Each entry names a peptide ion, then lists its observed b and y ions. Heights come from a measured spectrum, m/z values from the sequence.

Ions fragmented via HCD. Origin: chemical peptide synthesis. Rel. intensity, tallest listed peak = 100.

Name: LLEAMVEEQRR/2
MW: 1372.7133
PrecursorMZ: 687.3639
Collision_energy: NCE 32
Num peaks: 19
175.119 80 y1
227.175 81 b2
356.218 33 b3
408.720 11 y6^2
427.255 26 b4
459.279 28 y3
474.240 13 y7^2
509.759 100 y8^2
558.296 11 b5
574.280 46 y9^2
588.321 20 y4
630.822 53 y10^2
717.364 15 y5
786.407 6 b7
816.432 20 y6
947.473 14 y7
1018.510 16 y8
1147.552 16 y9
1199.609 24 b10

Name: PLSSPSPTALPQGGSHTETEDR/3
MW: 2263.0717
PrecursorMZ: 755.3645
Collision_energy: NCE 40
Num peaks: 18
175.119 62 y1
211.144 63 b2
290.146 22 y2
298.176 31 b3
385.208 5 b4
444.196 5 y7^2
520.236 18 y4
544.734 5 y10^2
569.293 16 b6
657.289 38 y12^2
750.326 25 y6
838.430 9 b9
887.385 15 y7
1031.439 5 y9
1088.460 36 y10
1216.519 7 y11
1313.572 100 y12
1497.693 6 y14

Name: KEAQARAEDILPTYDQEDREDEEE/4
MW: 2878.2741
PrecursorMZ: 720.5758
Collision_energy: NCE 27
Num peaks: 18
148.060 46 y1
277.103 8 y2
500.246 23 b9^2
556.788 38 b10^2
613.330 100 b11^2
661.857 5 b12^2
712.381 21 b13^2
744.029 3 b19^3
793.912 4 b14^2
825.386 12 b21^3
851.426 8 b15^2
868.400 18 b22^3
911.414 12 b23^3
921.343 6 y7
999.485 4 b9
1050.386 8 y8
1112.569 7 b10
1225.654 16 b11

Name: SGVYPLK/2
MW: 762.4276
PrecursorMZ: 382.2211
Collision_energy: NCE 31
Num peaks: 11
145.061 21 b2
147.113 23 y1
244.129 12 b3
260.197 14 y2
260.660 2 y4^2
310.194 1 y5^2
357.250 100 y3
504.245 1 b5
520.313 68 y4
619.381 11 y5
676.403 22 y6

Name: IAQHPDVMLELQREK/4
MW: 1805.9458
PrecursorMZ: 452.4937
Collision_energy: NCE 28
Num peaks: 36
147.113 4 y1
185.128 8 b2
225.627 1 b4^2
276.155 1 y2
280.661 1 y4^2
313.187 1 b3
331.666 1 b6^2
337.203 7 y5^2
381.201 1 b7^2
401.725 3 y6^2
432.257 4 y3
446.721 2 b8^2
450.246 3 b4
453.243 26 y11^3
458.267 6 y7^2
498.929 32 y12^3
523.787 5 y8^2
541.615 4 y13^3
547.299 1 b5
554.287 8 b14^3
560.315 13 y4
565.294 100 y14^3
573.321 9 y9^2
630.834 8 y10^2
662.326 1 b6
673.399 13 y5
679.361 83 y11^2
747.890 40 y12^2
761.394 3 b7
802.442 14 y6
892.435 5 b8
915.526 6 y7
1005.519 1 b9
1046.566 2 y8
1145.635 1 y9
1260.662 1 y10

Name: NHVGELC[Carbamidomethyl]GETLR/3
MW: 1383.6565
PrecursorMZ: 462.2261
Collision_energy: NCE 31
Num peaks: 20
175.119 13 y1
195.129 1 y3^2
252.109 27 b2
269.124 1 b5^2
288.203 6 y2
325.666 2 b6^2
351.178 21 b3
368.176 8 y6^2
389.251 27 y3
408.199 7 b4
424.718 1 y7^2
518.293 14 y4
537.242 62 b5
549.238 1 b10^2
575.315 100 y5
650.326 26 b6
735.345 32 y6
848.429 1 y7
867.378 1 b8
1034.494 1 y9

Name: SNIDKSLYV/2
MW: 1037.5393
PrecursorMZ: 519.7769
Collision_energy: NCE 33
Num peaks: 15
118.086 48 y1
202.082 100 b2
281.150 44 y2
315.166 11 b3
394.234 1 y3
430.193 11 b4
481.266 2 y4
558.288 9 b5
609.361 7 y5
645.320 18 b6
724.388 34 y6
758.404 26 b7
837.472 18 y7
921.468 7 b8
951.515 1 y8

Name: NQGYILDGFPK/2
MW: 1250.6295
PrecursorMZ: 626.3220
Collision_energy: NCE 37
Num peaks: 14
147.113 11 y1
243.109 36 b2
244.166 100 y2
300.130 15 b3
391.234 7 y3
448.255 27 y4
463.194 2 b4
505.271 1 y9^2
563.282 17 y5
576.278 1 b5
676.366 26 y6
789.451 14 y7
952.514 5 y8
1009.535 12 y9

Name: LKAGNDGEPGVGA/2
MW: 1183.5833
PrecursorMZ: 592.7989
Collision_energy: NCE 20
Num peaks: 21
147.076 45 y2
242.186 12 b2
246.145 6 y3
303.166 3 y4
313.223 3 b3
400.219 96 y5
441.719 2 b9^2
470.230 10 b10^2
484.288 2 b5
519.764 100 b11^2
548.275 33 b12^2
586.283 6 y7
599.315 8 b6
656.336 3 b7
701.310 3 y8
785.379 79 b8
815.353 2 y9
872.374 2 y10
939.453 22 b10
943.412 17 y11
1038.521 56 b11

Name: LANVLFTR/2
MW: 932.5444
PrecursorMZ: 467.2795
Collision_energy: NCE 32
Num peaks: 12
175.119 16 y1
185.128 40 b2
268.663 1 y4^2
276.167 8 y2
299.171 35 b3
398.240 7 b4
423.235 44 y3
511.324 1 b5
536.319 100 y4
635.388 32 y5
749.430 99 y6
820.468 44 y7